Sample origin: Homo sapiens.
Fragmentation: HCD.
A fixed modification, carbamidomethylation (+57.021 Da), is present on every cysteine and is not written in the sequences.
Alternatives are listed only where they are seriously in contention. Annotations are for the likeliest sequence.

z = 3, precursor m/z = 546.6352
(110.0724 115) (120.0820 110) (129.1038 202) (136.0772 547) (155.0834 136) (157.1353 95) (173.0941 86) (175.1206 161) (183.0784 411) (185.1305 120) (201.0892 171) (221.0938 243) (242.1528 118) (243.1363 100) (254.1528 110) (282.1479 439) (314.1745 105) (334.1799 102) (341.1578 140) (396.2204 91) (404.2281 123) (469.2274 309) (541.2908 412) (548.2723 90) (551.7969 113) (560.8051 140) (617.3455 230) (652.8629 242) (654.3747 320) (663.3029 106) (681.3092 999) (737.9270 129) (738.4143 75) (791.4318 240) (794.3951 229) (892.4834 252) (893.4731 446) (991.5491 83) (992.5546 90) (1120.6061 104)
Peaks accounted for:
mz,ion
110.07,imm H
136.08,imm Y
157.14,internal LA-CO
175.12,y1+
185.13,internal LA
221.09,b2+
242.15,internal GLA
243.14,internal IE
314.17,internal AIE
334.18,b3+
396.22,y6++
404.23,y3+
541.29,y4+
551.80,y9-H2O++
560.81,y9++
617.35,y10++
652.86,y11++
654.37,y5+
791.43,y6+
892.48,y7+
991.55,y8+
992.55,y8+ 13C
1120.61,y9+
Plausible peptides:
#1 YGLAIEVTHLHQTR (99%)
Mods: none
Theoretical neutral mass: 1636.8685 Da
Bonds covered: 11 of 13
Observed mass: 1636.884 Da
Stretches of unproven order: Y1-G2, Q12-T13